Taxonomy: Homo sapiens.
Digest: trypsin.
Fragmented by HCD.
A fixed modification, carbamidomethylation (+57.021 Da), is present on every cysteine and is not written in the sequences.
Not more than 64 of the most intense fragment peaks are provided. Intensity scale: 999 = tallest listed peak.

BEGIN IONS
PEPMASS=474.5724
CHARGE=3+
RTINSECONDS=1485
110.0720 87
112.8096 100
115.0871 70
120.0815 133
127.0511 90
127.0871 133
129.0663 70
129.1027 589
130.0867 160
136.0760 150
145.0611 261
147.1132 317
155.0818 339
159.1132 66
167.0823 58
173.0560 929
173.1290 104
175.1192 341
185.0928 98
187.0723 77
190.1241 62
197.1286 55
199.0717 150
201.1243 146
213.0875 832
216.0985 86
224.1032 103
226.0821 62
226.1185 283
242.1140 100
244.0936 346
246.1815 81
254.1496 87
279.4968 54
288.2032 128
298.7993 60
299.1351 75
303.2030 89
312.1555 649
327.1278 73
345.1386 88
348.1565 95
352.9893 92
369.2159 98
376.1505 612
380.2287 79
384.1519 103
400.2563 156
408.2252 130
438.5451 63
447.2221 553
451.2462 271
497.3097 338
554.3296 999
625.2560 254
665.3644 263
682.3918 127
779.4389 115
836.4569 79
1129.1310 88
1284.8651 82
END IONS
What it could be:
* DGATGPSGPQGPPGVK (prob. 99%)
Mods: none | Formula: C60H96N18O22 | Theoretical neutral mass: 1420.6947 Da | Explained intensity: 48% | Cleavages seen: 12 of 15 | Organism: Homo sapiens | Precursor neutral mass: 1420.695 Da
Peaks accounted for: 147.1132 [y1] | 246.1815 [y2] | 303.2030 [y3] | 400.2563 [y4] | 497.3097 [y5] | 554.3296 [y6] | 682.3918 [y7] | 779.4389 [y8] | 836.4569 [y9] | 173.0560 [b2] | 244.0936 [b3] | 345.1386 [b4] | 129.1027 [y1-H2O] | 130.0867 [y1-NH3] | 665.3644 [y7-NH3] | 226.0821 [b3-H2O] | 327.1278 [b4-H2O] | 384.1519 [b5-H2O] | 625.2560 [b8-H2O] | 145.0611 [a2] | 216.0985 [a3] | 224.1032 [internal GPS-H2O] | 242.1140 [internal GPS] | 254.1496 [internal PGV] | 299.1351 [internal GPSG]